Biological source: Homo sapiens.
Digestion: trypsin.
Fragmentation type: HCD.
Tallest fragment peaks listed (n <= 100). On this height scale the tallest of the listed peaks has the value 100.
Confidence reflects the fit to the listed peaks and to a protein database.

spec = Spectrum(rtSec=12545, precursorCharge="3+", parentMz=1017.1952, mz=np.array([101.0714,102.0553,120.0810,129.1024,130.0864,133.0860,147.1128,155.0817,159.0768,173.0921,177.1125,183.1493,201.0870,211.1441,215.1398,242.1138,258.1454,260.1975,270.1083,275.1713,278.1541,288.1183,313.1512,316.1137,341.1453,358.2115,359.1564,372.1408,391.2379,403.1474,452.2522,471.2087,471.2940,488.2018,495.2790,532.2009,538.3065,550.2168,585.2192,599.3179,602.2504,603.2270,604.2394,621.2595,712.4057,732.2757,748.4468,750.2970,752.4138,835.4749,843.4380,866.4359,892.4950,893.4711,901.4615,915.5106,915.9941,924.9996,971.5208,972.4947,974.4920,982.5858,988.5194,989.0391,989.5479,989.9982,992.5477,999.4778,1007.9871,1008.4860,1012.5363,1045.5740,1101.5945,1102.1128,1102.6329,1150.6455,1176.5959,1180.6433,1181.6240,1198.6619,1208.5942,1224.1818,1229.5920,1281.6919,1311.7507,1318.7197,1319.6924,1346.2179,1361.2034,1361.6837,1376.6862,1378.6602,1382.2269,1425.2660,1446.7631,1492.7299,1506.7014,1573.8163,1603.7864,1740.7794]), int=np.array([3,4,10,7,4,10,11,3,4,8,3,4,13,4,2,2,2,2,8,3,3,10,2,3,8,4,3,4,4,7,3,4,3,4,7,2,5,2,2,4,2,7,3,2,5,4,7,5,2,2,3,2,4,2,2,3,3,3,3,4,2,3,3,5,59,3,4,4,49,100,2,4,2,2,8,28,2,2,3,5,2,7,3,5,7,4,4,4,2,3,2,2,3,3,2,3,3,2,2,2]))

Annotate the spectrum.
101.07 -> Imm-Q | 102.06 -> Imm-E | 120.08 -> Imm-F | 129.10 -> y1-H2O | 130.09 -> y1-NH3 | 147.11 -> y1 | 155.08 -> internal PG | 159.08 -> internal SA | 173.09 -> a2 | 183.15 -> internal PI-CO | 201.09 -> b2 | 211.14 -> internal PI | 242.11 -> internal PGS | 270.11 -> b3-H2O | 278.15 -> y2 | 288.12 -> b3 | 316.11 -> internal AED | 341.15 -> b4-H2O | 358.21 -> internal FPI | 359.16 -> b4 | 391.24 -> y3 | 403.15 -> internal SAED | 452.25 -> internal PGSPI | 471.29 -> internal FPIL | 488.20 -> b5 | 495.28 -> y9++ | 538.31 -> y4 | 585.22 -> b6-H2O | 599.32 -> internal PGSPIF | 603.23 -> b6 | 732.28 -> b7-H2O | 748.45 -> y6 | 750.30 -> b7 | 835.47 -> y7 | 866.44 -> b15++ | 892.50 -> y8 | 915.51 -> y16++ | 989.04 -> y17++ | 989.55 -> y9 | 1045.57 -> y18++ | 1102.11 -> y19++ | 1102.63 -> y10 | 1150.65 -> y20++ | 1224.18 -> y21++ | 1281.69 -> y22++ | 1318.72 -> y12 | 1346.22 -> y23++ | 1376.69 -> b12 | 1425.27 -> y25++ | 1446.76 -> y13

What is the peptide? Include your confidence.
AESAEDFPILFRQVQSEIPGSPIFLMK (firm)

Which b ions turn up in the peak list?
b2, b3, b4, b5, b6, b7, b12 and b15.

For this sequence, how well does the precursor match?
The computed m/z is 1017.1950; the error is therefore +0.2 ppm.